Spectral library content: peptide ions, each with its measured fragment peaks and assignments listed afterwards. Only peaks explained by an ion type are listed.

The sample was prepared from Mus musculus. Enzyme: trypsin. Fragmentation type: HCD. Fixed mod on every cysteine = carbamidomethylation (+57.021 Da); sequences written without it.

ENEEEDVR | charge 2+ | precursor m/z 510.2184
158.093,2 "y1-NH3"
175.119,24 "y1"
216.098,4 "a2"
226.082,22 "b2-H2O"
227.066,5 "b2-NH3"
241.082,9 "int(EE-H2O)"
244.093,7 "b2"
257.161,4 "y2-NH3"
259.093,4 "int(EE)"
274.188,100 "y2"
355.127,7 "b3-H2O"
356.112,4 "b3-NH3"
389.215,18 "y3"
500.247,11 "y4-H2O"
518.257,39 "y4"
629.291,11 "y5-H2O"
647.301,38 "y5"
758.330,13 "y6-H2O"
776.343,35 "y6"
873.355,3 "y7-NH3"
890.392,6 "y7"
Estimated probability: 0.99